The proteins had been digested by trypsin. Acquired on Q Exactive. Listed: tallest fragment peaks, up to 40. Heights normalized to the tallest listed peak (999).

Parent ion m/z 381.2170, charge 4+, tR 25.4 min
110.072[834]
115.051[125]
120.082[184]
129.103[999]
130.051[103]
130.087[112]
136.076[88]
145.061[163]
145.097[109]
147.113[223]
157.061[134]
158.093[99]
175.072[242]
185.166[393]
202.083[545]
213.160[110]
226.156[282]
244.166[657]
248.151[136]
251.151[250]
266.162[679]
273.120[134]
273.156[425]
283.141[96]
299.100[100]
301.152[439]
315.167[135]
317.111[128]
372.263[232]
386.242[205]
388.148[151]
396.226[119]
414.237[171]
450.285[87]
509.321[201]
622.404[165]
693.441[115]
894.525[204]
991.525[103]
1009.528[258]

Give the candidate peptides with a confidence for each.
- VLSGGVDSNALHKPK (prob. 0.99)

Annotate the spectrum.
110.072 (imm(H)), 129.103 (y1-H2O), 130.087 (y1-NH3), 147.113 (y1), 185.166 (a2), 202.083 (internal SGG), 213.160 (b2), 226.156 (y2-H2O), 244.166 (y2), 273.120 (internal SNA), 299.100 (internal DSN-H2O), 301.152 (internal SGGV), 315.167 (internal LSGG), 317.111 (internal DSN), 372.263 (y3), 386.242 (a5), 388.148 (internal DSNA), 396.226 (b5-H2O), 414.237 (b5), 450.285 (internal ALHK), 509.321 (y4), 622.404 (y5), 693.441 (y6), 894.525 (y8), 991.525 (y9-H2O)

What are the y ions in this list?
y1, y2, y3, y4, y5, y6 and y8.

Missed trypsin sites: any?
Zero.

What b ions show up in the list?
b2 and b5.

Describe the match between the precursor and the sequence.
Using the theoretical m/z of 381.2150, one obtains an error of +5.1 ppm.